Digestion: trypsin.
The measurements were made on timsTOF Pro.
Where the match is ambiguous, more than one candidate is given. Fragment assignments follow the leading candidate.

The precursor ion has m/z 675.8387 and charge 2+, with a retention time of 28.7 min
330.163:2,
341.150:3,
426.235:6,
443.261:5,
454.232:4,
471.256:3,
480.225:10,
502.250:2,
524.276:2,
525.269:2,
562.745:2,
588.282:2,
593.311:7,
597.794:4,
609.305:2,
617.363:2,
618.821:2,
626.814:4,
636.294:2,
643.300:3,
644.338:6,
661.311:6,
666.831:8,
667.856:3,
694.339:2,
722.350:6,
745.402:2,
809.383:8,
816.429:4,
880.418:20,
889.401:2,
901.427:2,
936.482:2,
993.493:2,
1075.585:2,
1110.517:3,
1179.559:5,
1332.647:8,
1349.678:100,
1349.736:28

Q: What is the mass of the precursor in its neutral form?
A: (m/z − 1.00728) × 2 = 1349.663 Da.

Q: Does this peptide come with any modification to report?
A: The answer is yes: oxidation on M12.

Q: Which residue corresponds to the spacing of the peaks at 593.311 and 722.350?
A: The difference is 129.039, which corresponds to glutamate (E), residue mass 129.043.

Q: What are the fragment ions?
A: 480.225 is y4, 593.311 is y5, 722.350 is y6, 809.383 is y7, 880.418 is y8, 993.493 is y9, 597.794 is y11^2+, 471.256 is b5, 341.150 is b4-NH3, 454.232 is b5-NH3, 525.269 is b6-NH3, 443.261 is a5, 666.831 is precursor-H2O^2+, 330.163 is int SEI

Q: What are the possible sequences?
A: VGSNIASEIGTM(ox)R (almost certain)

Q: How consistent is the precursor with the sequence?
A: Calculated m/z: 675.8377; error: +1.4 ppm.

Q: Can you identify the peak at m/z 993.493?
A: What appears at m/z 993.493 is y9, namely the last 9 residues (IASEIGTMR), charge 1+.

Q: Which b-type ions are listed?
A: b5.

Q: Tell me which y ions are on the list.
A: y4, y5, y6, y7, y8, y9 and y11.